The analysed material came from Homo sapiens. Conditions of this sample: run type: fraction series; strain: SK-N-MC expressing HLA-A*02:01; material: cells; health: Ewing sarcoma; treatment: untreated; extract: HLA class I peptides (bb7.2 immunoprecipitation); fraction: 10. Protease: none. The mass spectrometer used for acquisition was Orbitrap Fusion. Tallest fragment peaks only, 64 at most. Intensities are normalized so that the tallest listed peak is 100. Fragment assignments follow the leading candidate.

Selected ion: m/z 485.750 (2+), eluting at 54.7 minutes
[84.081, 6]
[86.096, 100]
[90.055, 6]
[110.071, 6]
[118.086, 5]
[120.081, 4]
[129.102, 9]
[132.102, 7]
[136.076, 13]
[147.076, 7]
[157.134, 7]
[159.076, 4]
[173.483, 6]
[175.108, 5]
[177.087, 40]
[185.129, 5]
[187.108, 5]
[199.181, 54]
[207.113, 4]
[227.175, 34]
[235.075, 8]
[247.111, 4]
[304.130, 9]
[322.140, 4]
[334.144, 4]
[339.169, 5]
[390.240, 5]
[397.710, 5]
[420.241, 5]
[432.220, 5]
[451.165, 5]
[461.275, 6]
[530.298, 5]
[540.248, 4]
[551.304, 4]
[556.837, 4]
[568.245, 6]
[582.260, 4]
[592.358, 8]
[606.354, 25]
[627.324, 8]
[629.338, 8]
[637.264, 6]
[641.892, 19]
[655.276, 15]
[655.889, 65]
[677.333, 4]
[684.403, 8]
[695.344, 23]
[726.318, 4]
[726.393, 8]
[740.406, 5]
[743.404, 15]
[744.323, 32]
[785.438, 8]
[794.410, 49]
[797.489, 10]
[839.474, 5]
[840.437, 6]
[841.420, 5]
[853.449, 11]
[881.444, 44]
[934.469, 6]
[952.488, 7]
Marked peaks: Imm-L/I at 86.096 | y1 at 90.055 | Imm-Y at 136.076 | y2-H2O at 159.076 | y2 at 177.087 | int VS at 187.108 | a2 at 199.181 | b2 at 227.175 | int SM[Oxidation] at 235.075 | int M[Oxidation]V at 247.111 | int YAS-H2O at 304.130 | int YAS at 322.140 | int SM[Oxidation]V at 334.144 | b3 at 390.240 | b4 at 461.275 | b5-H2O at 530.298 | b6-H2O at 677.333 | b6 at 695.344 | y7-H2O at 726.318 | y7 at 744.323 | b7 at 794.410 | a8 at 853.449 | b8 at 881.444
Suggested sequence: IIYASM[Oxidation]VSA
Probability: 99%
Chemical formula: C43H71N9O14S | Protein match: Small integral membrane protein 27 (SMIM27, A0A1B0GUW7) | Protein positions: 28-36 | Organism: Homo sapiens